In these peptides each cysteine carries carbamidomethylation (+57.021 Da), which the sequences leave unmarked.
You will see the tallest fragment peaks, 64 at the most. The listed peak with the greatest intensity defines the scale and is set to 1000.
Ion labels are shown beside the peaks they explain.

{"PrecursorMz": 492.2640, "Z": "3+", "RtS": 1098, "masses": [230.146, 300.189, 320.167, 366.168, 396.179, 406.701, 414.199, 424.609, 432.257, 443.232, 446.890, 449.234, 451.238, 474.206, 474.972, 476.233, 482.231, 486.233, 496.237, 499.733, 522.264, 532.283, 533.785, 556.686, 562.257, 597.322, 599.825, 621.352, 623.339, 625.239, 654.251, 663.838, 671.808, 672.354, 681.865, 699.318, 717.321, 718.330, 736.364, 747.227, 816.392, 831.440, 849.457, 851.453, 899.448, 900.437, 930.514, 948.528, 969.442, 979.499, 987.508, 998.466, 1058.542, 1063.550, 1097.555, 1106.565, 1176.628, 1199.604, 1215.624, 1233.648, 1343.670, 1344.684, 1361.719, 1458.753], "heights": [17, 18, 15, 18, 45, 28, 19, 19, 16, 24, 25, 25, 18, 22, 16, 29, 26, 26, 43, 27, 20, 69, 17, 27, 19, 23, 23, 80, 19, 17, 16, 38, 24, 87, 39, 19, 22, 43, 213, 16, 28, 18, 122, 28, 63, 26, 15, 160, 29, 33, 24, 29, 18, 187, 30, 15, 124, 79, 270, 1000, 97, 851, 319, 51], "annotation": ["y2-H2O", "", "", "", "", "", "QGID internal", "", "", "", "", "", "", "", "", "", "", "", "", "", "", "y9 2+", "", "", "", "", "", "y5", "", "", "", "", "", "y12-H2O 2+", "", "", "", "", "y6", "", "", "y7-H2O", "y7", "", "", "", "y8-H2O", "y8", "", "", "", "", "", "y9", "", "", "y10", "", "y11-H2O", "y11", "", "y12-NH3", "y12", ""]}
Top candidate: IQGIDVIDHHVTK, 99%
Elemental formula: C65H107N19O20
Error: -16.1 ppm
Share of listed intensity explained: 72%
Bond coverage: 8 of 12
Order taken from the database: H9-K13

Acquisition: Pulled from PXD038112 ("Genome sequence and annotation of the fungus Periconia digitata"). The biological source of the sample is Periconia digitata. Recorded for this sample: strain: Y3 (CNCM I-4278); material: mycelium. Proteolysis: trypsin. The mass spectrometer was timsTOF Pro.